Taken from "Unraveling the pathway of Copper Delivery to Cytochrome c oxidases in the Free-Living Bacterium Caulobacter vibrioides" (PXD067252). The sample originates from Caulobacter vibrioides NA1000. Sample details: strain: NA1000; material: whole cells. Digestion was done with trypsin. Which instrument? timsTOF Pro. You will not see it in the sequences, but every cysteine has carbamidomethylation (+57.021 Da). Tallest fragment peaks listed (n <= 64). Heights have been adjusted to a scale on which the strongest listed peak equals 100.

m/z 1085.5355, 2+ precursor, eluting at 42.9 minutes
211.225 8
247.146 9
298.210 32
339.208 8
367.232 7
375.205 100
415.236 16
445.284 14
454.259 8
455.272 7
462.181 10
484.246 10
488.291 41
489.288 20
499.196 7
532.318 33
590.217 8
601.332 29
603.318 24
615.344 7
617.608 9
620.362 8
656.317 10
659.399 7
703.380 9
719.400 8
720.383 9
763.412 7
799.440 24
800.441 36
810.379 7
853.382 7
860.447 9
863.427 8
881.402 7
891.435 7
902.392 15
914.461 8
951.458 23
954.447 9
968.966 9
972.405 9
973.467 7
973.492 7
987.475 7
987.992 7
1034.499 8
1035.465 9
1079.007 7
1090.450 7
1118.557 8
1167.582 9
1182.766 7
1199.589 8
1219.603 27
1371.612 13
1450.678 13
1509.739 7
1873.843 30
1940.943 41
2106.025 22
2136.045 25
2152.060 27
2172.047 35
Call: VVVFSSTCATFGDPVDLPMK
Confidence: high, 99%
Mods: only the fixed ones; Calculated monoisotopic mass: 2169.0486 Da; Precursor mass error: +3.6 ppm; Share of listed intensity explained: 44%; Bond coverage: 12 of 19; From protein: UDP-glucose 4-epimerase (CCNA_00090, A0A0H3C4G6); Protein's organism: Caulobacter vibrioides
Marked peaks:
| m/z | ion |
|---|---|
| 247.146 | int VF |
| 298.210 | b(3) |
| 375.205 | y(3) |
| 445.284 | b(4) |
| 488.291 | y(4) |
| 532.318 | b(5) |
| 601.332 | b(6)-18 |
| 603.318 | y(5) |
| 720.383 | b(7) |
| 799.440 | y(7) |
| 914.461 | y(8) |
| 951.458 | b(9) |
| 954.447 | y(9)-17 |
| 1034.499 | b(10)-18 |
| 1118.557 | y(10) |
| 1199.589 | b(11) |
| 1219.603 | y(11) |
| 1371.612 | b(13) |
| 1450.678 | y(13) |